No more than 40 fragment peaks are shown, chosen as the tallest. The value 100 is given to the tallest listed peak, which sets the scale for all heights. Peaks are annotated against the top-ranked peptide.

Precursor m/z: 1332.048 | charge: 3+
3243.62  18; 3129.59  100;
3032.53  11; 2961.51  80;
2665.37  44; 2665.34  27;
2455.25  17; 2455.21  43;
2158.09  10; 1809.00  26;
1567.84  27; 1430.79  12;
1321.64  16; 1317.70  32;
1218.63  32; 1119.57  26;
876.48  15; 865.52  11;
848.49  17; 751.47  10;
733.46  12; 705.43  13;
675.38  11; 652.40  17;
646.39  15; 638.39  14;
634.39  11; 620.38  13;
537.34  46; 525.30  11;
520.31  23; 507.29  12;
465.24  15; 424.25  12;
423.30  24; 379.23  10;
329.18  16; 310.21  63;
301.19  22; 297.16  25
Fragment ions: internal PAQ = 297.16, a4 = 301.19, internal PVL = 310.21, b4 = 329.18, internal PLPA = 379.23, internal PVLL = 423.30, internal PAPAQ = 465.24, b6-H2O = 507.29, b6 = 525.30, internal PVLLN = 537.34, b7-H2O = 620.38, internal PVLLNP = 634.39, b7 = 638.39, y6 = 646.39, b8-H2O = 733.46, b8 = 751.47, b9-NH3 = 848.49, b9 = 865.52, y8 = 876.48, y10 = 1119.57, y11 = 1218.63, y12 = 1317.70, y13 = 1430.79, y14 = 1567.84, y17 = 1809.00, y20 = 2158.09, y23 = 2455.25, y25 = 2665.37, y28 = 2961.51, y29 = 3032.53, y30 = 3129.59, y31 = 3243.62
Likeliest peptide: TAGVPVLLNPAPAQPLPAEAYDGLAHLVVNETEASILSR
Certainty: 0.90
PTMs: none | Bond coverage: 18 of 38 | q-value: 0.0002

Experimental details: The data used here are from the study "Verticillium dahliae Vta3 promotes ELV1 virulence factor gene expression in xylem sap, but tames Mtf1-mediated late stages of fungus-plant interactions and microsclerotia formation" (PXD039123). The sample derives from Verticillium dahliae JR2. Experimental condition: strain: JR2; material: mycelium; medium: potato dextrose medium; time: 5 days growth; extract: GFP-Trap pull-down eluate. The protease here was trypsin. Data acquired on Q Exactive HF. These are deconvoluted peaks, so an ion of higher charge, the precursor included, can appear at its 1+ m/z.